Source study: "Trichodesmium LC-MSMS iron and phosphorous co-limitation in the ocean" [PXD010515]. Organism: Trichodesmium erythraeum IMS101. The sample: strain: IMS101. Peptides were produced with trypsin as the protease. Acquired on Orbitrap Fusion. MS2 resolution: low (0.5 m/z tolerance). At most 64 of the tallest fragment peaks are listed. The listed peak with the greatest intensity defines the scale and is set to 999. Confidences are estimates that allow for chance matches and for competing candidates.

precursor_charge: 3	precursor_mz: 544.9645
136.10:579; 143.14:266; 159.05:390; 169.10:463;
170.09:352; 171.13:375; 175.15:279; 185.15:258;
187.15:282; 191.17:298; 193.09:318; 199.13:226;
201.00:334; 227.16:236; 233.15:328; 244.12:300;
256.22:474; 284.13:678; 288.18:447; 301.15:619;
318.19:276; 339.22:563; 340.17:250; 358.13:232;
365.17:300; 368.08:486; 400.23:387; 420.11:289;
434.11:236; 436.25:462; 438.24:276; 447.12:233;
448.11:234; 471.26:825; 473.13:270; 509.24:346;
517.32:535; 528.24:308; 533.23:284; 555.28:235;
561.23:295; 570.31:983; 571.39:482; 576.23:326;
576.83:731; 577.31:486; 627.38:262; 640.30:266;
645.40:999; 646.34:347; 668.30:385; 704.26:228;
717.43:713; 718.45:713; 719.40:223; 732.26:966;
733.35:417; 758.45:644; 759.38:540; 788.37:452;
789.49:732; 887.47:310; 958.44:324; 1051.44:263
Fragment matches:
136.10: Y immonium
193.09: a2
227.16: y2-NH3 or y5-H2O^2
244.12: y2
301.15: y3
368.08: b3
400.23: y4
471.26: y5
528.24: y11^2
561.23: b5-NH3
570.31: y6
571.39: y6 iso1
576.83: y12^2
704.26: a7
717.43: y7
732.26: b7
733.35: b7 iso1
788.37: y15^2 or y8
958.44: y10
Ranked matches:
  GYM[Oxidation]IPPGLAFVAVGPK: near certain, 99%
Modified residues: oxidation on M3
Monoisotopic mass: 1631.8745 Da
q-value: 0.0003
Precursor neutral mass: 1631.872 Da
Order not shown by the fragments: G1-M3, L8-A9, P15-K16